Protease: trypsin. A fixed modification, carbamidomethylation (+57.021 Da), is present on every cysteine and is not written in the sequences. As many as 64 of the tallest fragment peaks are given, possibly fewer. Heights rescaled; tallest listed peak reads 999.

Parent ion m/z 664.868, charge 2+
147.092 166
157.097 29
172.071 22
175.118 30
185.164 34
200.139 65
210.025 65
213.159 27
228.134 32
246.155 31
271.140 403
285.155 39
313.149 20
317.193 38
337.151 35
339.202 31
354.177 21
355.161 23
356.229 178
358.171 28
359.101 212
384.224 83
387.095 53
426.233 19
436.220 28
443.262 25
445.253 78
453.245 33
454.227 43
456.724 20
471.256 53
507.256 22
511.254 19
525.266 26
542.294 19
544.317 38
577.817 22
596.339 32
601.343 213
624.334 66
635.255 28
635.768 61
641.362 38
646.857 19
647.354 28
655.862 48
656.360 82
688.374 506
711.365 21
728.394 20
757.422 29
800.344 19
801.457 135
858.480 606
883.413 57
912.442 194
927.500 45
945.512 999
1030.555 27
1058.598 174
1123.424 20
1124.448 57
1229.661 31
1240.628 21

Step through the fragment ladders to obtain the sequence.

The neutral mass is 1327.721 Da for the 2+ precursor at m/z 664.868.

y series, reading in from the C-terminus, initial value water plus a proton (19.018):
y1 175.118: +156.100 = R
y2 246.155: +71.037 = A
y3 317.193: +71.038 = A
y4 445.253: +128.060 = Q
y5 544.317: +99.064 = V
y6 601.343: +57.026 = G
y7 688.374: +87.031 = S
y8 801.457: +113.083 = L/I
y9 858.480: +57.023 = G
y10 945.512: +87.032 = S
y11 1058.598: +113.086 = L/I
y13 1229.661: +171.063 = perhaps G + N (order unknown)
From the last y ion to the intact peptide (MH+): 99.07 = V

b ladder, starting at 1.007 for a proton, read from the N-terminus:
b ion 157.097: +156.090 = perhaps R, or G + V (order unknown)
b ion 271.140: +114.043 = N
b ion 384.224: +113.084 = L/I
b ion 471.256: +87.032 = S
b ion 641.362: +170.106 = perhaps A + V, or G + L/I (order unknown)
b ion 728.394: +87.032 = S

From b 157.097, y 1229.661 and the neutral mass: 57.02 = G

With a calculated mass of 1327.721 Da, VGNLSGLSGVQAAR is the matched peptide. Caveat: nothing in these steps tells L from I.

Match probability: 99%
Ions assigned: 945.512 (y10); 858.480 (y9); 688.374 (y7); 271.140 (b3); 601.343 (y6); 356.229 (a4); 1058.598 (y11); 801.457 (y8); 384.224 (b4); 656.360 (p-NH3^2+); 445.253 (y4); 624.334 (b7-NH3); 200.139 (internal NL-CO); 471.256 (b5); 655.862 (p-H2O^2+); 927.500 (y10-H2O); 454.227 (b5-NH3); 285.155 (internal GNL); 641.362 (b7); 544.317 (y5); 317.193 (y3); 453.245 (b5-H2O); 228.134 (internal NL); 1229.661 (y13); 246.155 (y2); 175.118 (y1); 157.097 (b2); 443.262 (a5); 577.817 (y12-H2O^2+); 172.071 (internal GN); 711.365 (b8-NH3); 728.394 (b8); 511.254 (b6-NH3)